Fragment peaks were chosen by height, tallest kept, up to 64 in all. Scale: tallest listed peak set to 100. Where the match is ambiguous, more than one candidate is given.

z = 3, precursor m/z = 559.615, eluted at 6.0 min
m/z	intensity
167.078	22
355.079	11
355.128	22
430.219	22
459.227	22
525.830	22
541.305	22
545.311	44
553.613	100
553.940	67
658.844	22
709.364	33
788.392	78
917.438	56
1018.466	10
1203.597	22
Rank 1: QMTLAEKDEAERQK
Estimated confidence: 90%
Other possibilities: none close
Modified residues: none; Elemental formula: C68H117N21O26S; Share of listed intensity explained: 56%; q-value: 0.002; Precursor neutral mass: 1675.823 Da
Ion assignments:
167.078	22	unknown
355.079	11	unknown
355.128	22	unknown
430.219	22	unknown
459.227	22	b(8) 2+
525.830	22	unknown
541.305	22	unknown
545.311	44	unknown
553.613	100	precursor-H2O 3+
553.940	67	precursor-NH3 3+
658.844	22	y(11) 2+
709.364	33	y(12) 2+
788.392	78	unknown
917.438	56	b(8)
1018.466	10	unknown
1203.597	22	y(10)

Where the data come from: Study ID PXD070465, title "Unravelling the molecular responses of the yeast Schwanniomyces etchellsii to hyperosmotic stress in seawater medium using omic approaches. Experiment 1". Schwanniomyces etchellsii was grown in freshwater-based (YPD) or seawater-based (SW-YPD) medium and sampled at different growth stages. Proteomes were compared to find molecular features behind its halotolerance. Conditions of this sample: organism: Schwanniomyces etchellsii; strain: CECT 11406; material: yeast cells. Peptides were produced with trypsin as the protease. Mass spectrometer used: TripleTOF 6600+.